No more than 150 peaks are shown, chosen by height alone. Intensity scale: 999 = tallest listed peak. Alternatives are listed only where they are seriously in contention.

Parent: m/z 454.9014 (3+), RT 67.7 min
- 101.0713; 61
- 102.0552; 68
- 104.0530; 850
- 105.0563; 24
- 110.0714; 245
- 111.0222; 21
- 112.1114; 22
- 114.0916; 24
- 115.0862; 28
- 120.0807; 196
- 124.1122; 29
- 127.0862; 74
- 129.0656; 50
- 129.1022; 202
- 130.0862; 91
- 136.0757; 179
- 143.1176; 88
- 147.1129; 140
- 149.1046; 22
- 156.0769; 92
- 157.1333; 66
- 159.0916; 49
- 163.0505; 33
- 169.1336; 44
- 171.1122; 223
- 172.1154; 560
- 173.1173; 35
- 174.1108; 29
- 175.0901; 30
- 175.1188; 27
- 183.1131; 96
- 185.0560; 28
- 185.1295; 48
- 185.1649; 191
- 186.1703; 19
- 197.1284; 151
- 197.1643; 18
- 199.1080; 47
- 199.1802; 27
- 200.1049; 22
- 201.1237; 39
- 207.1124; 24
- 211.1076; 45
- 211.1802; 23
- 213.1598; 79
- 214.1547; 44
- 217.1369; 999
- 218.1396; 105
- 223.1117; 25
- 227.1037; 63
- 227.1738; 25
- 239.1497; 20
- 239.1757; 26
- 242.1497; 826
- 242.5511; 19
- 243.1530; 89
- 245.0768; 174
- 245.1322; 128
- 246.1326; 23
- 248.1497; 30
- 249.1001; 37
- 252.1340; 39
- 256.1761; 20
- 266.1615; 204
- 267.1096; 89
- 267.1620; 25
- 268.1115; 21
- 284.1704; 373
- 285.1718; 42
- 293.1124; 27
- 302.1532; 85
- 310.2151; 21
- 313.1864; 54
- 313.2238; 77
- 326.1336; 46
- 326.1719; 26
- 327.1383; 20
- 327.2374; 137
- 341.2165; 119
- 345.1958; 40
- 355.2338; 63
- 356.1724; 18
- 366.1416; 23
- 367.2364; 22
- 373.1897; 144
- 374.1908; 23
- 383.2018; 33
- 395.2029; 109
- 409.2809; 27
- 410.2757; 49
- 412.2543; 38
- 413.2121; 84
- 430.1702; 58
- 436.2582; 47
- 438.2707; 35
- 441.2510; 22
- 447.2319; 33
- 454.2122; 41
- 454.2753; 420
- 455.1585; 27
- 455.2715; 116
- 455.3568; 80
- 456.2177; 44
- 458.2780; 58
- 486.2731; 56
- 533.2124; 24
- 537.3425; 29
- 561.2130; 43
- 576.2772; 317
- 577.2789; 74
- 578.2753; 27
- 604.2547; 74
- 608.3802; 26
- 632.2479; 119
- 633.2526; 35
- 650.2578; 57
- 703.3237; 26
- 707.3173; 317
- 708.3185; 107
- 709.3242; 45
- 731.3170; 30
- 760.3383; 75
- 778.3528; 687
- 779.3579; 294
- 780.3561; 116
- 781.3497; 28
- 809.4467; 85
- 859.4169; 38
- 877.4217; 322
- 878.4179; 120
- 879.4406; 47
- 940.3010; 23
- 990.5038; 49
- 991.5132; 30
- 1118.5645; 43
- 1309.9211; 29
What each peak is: 217.14 a2 | 104.05 immonium M | 242.15 int. LGA | 778.35 y6 | 284.17 y2 | 877.42 y7 | 707.32 y5 | 576.28 y4 | 779.36 y6 isotope | 110.07 immonium H | 171.11 int. LG | 266.16 y2-H2O | 129.10 y1-H2O | 185.16 int. LV-CO | 136.08 immonium Y | 373.19 b4 | 147.11 y1 | 245.13 b2 | 878.42 y7 isotope | 341.22 int. GALV | 780.36 y6 2nd isotope | 395.20 y3-H2O | 708.32 y5 isotope | 218.14 a2 isotope | 130.09 y1-NH3 | 243.15 int. LGA isotope | 267.11 int. EH | 143.12 int. LG-CO | 302.15 b3 | 413.21 y3 | 213.16 int. LV | 760.34 y6-H2O | 577.28 y4 isotope | 102.06 immonium E | 157.13 int. AL-CO | 355.23 int. LGAL | 101.07 int. GA-CO | 430.17 int. YEH | 458.28 a5 | 486.27 b5 | 129.07 int. GA | 990.50 y8 | 185.13 int. AL | 709.32 y5 2nd isotope | 561.21 int. MYEH | 1118.56 y10 | 285.17 y2 isotope | 345.20 a4 | 859.42 y7-H2O | 249.10 int. EH-H2O | 991.51 y8 isotope | 293.11 int. YE | 267.16 y2-H2O isotope | 105.06 immonium M isotope | 207.11 y3++ | 246.13 b2 isotope | 374.19 b4 isotope | 268.11 int. EH isotope | 186.17 int. LV-CO isotope
Ranked matches:
1. MLGALVAMYEHK	very high, 99%
Elemental formula: C61H99N15O16S2
Calculated mass: 1361.6836 Da
Precursor mass error: -0.9 ppm
Share of listed intensity explained: 67%
Protein match: Glucose-6-phosphate isomerase (GPI, P06744)
Location: 486-497
Protein's organism: Homo sapiens
Neutral mass: 1361.682 Da
Termini: one end was not made by the enzyme
Order not shown by the fragments: M1-L2

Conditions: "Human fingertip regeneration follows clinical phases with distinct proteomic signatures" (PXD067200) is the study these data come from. The sample is from Homo sapiens. Human fingertip amputations were treated with a silicone finger cap with a reservoir from which wound fluid was collected at regular intervals during regeneration. Wound fluid proteomes were profiled by gel-based LC-MS/MS to characterize four clinically defined regeneration phases (coagulation, hypergranulation, proliferation, epithelialization). Each wound fluid sample was separated on a gel and cut into several regions that were measured separately. Recorded for this sample: material: wound fluid; clinical group: fingertip amputation wound; treatment: silicone finger cap. Digestion was done with trypsin. Instrument used: Q Exactive HF.